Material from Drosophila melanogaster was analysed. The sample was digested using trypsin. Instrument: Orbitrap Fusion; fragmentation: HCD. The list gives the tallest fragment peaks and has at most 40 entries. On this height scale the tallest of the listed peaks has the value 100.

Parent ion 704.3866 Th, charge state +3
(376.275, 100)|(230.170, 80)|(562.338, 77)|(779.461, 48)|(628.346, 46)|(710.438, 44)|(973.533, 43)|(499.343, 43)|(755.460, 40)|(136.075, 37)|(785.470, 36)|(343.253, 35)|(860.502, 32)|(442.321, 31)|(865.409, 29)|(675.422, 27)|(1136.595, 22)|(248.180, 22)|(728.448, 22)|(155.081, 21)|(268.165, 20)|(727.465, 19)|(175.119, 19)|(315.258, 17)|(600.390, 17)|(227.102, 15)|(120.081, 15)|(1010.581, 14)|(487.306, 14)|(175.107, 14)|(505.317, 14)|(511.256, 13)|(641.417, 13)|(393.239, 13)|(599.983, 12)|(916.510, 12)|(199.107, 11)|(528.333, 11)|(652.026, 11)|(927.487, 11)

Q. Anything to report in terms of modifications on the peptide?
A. Yes, a TMT 6/10/11-plex tag on the N-terminus, oxidation on M7 and a TMT 6/10/11-plex tag on K16.

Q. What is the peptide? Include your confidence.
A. (+229.16)-GLSIQGM(+15.99)GYVGQLGEK(+229.16)
Posterior probability: 99%

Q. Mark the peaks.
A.
mz,ion
376.275,y1
230.170,tag ion
562.338,y3
710.438,b5-H2O
136.075,immonium Y
785.470,b6
860.502,y6
675.422,y4
728.448,b5
600.390,b4
487.306,b3
505.317,y2
393.239,y5-H2O^2